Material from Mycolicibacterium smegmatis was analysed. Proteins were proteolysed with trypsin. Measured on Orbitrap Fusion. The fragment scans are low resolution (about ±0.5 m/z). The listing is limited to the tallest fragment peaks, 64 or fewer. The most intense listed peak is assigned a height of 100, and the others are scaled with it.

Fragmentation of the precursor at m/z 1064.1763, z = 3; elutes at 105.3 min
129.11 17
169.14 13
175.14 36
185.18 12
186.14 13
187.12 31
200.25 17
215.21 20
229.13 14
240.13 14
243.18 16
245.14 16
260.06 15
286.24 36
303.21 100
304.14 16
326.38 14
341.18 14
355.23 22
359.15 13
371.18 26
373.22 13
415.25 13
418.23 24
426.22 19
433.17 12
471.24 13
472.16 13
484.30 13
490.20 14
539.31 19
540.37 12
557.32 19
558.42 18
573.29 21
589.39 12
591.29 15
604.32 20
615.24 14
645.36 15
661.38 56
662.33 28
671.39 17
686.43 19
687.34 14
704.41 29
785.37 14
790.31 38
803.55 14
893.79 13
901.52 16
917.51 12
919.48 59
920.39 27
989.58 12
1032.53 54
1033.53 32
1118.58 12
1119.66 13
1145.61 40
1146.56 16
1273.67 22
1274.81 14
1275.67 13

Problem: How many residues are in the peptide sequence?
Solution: Peptide length = 30 residues.

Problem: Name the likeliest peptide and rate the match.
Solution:
- TLAM(+15.99)SAIVGGALGDEAGQQMQLLEEGWDQR (0.99)

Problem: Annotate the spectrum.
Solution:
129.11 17 ?
169.14 13 ?
175.14 36 y1
185.18 12 ?
186.14 13 ?
187.12 31 a2
200.25 17 ?
215.21 20 b2
229.13 14 ?
240.13 14 ?
243.18 16 ?
245.14 16 ?
260.06 15 ?
286.24 36 b3
303.21 100 y2
304.14 16 ?
326.38 14 ?
341.18 14 ?
355.23 22 ?
359.15 13 ?
371.18 26 ?
373.22 13 ?
415.25 13 b4-H2O
418.23 24 y3
426.22 19 ?
433.17 12 b4
471.24 13 ?
472.16 13 ?
484.30 13 ?
490.20 14 ?
539.31 19 ?
540.37 12 ?
557.32 19 ?
558.42 18 ?
573.29 21 b6-H2O or y9++
589.39 12 ?
591.29 15 b6
604.32 20 y4
615.24 14 ?
645.36 15 ?
661.38 56 y5
662.33 28 y5 isotope
671.39 17 ?
686.43 19 b7-H2O
687.34 14 ?
704.41 29 b7
785.37 14 b8-H2O
790.31 38 y6
803.55 14 b8
893.79 13 ?
901.52 16 ?
917.51 12 b10
919.48 59 y7
920.39 27 y7 isotope
989.58 12 ?
1032.53 54 y8
1033.53 32 y8 isotope
1118.58 12 ?
1119.66 13 ?
1145.61 40 y9
1146.56 16 y9 isotope
1273.67 22 y10 or b14
1274.81 14 ?
1275.67 13 ?

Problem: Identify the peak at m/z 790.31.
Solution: The m/z 790.31 peak is y6, meaning the last 6 residues (EGWDQR), charge 1+.

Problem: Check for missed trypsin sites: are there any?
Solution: No site was missed.

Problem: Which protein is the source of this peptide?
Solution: Enoyl-[acyl-carrier-protein] reductase [NADH] (inhA, P42829), residues 196 to 225.

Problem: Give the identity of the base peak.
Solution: m/z 303.21 is assigned as y2, that is, the last 2 residues (QR), charge 1+.